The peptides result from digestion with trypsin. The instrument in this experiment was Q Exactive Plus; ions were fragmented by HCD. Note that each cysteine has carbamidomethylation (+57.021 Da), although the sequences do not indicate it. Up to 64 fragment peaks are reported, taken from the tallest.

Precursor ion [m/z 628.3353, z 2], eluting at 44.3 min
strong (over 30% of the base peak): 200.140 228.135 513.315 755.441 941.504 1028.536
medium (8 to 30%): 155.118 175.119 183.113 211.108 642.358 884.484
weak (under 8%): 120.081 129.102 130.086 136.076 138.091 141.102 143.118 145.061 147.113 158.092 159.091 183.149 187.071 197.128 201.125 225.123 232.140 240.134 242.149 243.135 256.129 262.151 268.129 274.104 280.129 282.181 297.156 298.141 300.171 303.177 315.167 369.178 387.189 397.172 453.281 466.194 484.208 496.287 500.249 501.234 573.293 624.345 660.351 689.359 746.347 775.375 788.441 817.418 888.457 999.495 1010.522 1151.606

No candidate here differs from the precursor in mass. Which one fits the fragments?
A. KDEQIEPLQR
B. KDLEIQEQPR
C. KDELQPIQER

A, peptide KDEQIEPLQR.

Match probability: 0.98
Peak labels: y4 at 513.32, y6 at 755.44, y5 at 642.36, y1 at 175.12, y4-17 at 496.29, y2 at 303.18, y5-18 at 624.35, y1-17 at 158.09, b4 at 501.23, b4-17 at 484.21